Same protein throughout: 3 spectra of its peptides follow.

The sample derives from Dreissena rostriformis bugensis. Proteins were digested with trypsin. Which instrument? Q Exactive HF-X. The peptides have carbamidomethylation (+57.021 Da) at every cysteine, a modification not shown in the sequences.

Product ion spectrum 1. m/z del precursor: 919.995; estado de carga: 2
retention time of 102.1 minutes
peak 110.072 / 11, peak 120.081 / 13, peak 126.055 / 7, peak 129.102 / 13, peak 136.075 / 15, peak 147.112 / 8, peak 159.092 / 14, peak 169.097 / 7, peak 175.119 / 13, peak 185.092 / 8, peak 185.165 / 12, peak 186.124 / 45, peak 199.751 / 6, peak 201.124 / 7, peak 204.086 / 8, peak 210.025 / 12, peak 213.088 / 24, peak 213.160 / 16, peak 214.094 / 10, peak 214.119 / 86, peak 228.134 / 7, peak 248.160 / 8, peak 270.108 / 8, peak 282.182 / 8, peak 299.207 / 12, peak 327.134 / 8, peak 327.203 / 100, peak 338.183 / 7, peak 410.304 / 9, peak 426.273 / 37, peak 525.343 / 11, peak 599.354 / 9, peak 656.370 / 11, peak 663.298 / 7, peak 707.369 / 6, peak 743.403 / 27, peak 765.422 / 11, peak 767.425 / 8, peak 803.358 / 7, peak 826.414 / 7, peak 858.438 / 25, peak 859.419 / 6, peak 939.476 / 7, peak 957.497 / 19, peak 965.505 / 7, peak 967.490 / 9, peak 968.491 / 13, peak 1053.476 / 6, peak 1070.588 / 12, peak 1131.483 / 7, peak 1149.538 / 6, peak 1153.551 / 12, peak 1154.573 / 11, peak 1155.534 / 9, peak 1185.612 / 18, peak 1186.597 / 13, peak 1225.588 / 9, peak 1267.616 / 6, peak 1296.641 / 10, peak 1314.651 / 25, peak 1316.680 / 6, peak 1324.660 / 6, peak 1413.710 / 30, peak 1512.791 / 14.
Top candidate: NVLVVEDIVDSGHTITK
Est. probability: 0.99
Peak labels:
m/z 110.072: immonium H
m/z 129.102: y(1)-18
m/z 147.112: y(1)
m/z 185.165: int VL-28
m/z 186.124: a(2)
m/z 213.160: int VL
m/z 214.119: b(2)
m/z 248.160: y(2)
m/z 299.207: a(3)
m/z 327.203: b(3)
m/z 426.273: b(4)
m/z 525.343: b(5)
m/z 599.354: y(5)
m/z 656.370: y(6)
m/z 707.369: y(13)^2
m/z 743.403: y(7)
m/z 858.438: y(8)
m/z 939.476: y(9)-18
m/z 957.497: y(9)
m/z 1070.588: y(10)
m/z 1185.612: y(11)
m/z 1296.641: y(12)-18
m/z 1314.651: y(12)
m/z 1413.710: y(13)
m/z 1512.791: y(14)

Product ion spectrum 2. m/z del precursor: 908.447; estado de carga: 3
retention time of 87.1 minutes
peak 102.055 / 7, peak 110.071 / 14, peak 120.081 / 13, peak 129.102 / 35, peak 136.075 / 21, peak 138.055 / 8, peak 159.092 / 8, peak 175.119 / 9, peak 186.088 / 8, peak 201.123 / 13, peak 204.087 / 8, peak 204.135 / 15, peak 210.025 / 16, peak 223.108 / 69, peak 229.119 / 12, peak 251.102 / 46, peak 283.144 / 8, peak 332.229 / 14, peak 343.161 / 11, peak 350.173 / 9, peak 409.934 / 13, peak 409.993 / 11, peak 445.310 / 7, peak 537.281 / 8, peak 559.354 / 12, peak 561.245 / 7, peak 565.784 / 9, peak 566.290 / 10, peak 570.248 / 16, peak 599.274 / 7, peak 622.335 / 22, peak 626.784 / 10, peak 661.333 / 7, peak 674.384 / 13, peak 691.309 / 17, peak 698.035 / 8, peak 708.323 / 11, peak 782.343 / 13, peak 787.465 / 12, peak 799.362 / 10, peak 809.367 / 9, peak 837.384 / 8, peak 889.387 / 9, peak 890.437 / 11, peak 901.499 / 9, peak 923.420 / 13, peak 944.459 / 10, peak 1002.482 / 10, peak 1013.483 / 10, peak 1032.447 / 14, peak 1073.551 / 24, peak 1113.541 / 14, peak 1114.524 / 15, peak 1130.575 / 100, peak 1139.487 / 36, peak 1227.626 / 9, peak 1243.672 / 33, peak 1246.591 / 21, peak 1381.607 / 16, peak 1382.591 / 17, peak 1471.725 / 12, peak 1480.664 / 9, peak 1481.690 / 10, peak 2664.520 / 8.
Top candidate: SYVDDKQSSEIEVIGGDNLDNLKGK
Est. probability: 0.99
Peak labels:
m/z 102.055: immonium E
m/z 129.102: y(1)-18
m/z 136.075: immonium Y
m/z 201.123: int EV-28
m/z 204.135: y(2)
m/z 223.108: a(2)
m/z 229.119: int EV
m/z 251.102: b(2)
m/z 332.229: y(3)
m/z 343.161: int DNL
m/z 350.173: b(3)
m/z 445.310: y(4)
m/z 537.281: y(10)^2
m/z 559.354: y(5)
m/z 561.245: b(10)-18^2
m/z 565.784: y(11)^2
m/z 566.290: y(11)^2 M+1
m/z 570.248: b(10)^2
m/z 622.335: y(12)^2
m/z 626.784: b(11)^2
m/z 674.384: y(6)
m/z 691.309: b(12)^2
m/z 708.323: b(6)
m/z 787.465: y(7)
m/z 901.499: y(8)
m/z 923.420: b(8)
m/z 1073.551: y(10)
m/z 1113.541: y(11)-17
m/z 1130.575: y(11)
m/z 1139.487: b(10)
m/z 1243.672: y(12)
m/z 1381.607: b(12)
m/z 1480.664: b(13)

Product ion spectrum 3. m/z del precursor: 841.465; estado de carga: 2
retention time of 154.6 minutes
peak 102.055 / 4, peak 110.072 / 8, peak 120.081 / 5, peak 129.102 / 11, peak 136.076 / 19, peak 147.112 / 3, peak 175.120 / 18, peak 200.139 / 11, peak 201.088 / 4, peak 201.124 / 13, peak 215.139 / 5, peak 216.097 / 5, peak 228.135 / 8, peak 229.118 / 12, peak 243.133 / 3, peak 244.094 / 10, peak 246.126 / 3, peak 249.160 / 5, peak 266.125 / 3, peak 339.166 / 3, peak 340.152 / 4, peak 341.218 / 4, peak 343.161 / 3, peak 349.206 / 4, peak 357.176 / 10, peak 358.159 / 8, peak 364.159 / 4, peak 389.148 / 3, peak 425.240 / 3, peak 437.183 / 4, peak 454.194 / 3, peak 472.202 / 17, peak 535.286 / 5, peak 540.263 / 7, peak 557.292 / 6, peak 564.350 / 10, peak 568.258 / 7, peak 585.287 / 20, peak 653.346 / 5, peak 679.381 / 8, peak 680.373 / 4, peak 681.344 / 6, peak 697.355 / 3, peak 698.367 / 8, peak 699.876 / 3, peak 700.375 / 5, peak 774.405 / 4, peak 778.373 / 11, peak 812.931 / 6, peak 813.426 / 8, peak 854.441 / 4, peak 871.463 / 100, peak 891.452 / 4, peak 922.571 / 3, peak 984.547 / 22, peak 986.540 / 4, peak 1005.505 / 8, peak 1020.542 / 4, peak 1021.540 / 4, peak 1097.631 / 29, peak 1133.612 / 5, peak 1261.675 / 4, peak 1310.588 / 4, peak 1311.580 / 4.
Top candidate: DLENILIPSGLINDR
Est. probability: 0.90
Peak labels:
m/z 102.055: immonium E
m/z 175.120: y(1)
m/z 200.139: int NI-28
m/z 201.124: a(2)
m/z 215.139: int LE-28
m/z 216.097: int EN-28
m/z 228.135: int NI
m/z 229.118: b(2)
m/z 243.133: int LE
m/z 244.094: int EN
m/z 339.166: int LEN-18
m/z 340.152: b(3)-18
m/z 341.218: int NIL
m/z 343.161: int IND
m/z 357.176: int LEN
m/z 358.159: b(3)
m/z 454.194: b(4)-18
m/z 472.202: b(4)
m/z 557.292: a(5)
m/z 568.258: b(5)-17
m/z 585.287: b(5)
m/z 681.344: b(6)-17
m/z 698.367: b(6)
m/z 774.405: y(7)
m/z 854.441: y(8)-17
m/z 871.463: y(8)
m/z 984.547: y(9)
m/z 1097.631: y(10)

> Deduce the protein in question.
Hypoxanthine phosphoribosyltransferase (DPMN_058387, A0A9D4C1X7, Dreissena polymorpha).

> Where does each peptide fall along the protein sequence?
DLENILIPSGLINDR (30-44), SYVDDKQSSEIEVIGGDNLDNLKGK (103-127), NVLVVEDIVDSGHTITK (128-144).

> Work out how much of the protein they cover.
Of the 217 residues in the protein, the peptides cover 57, or 26%.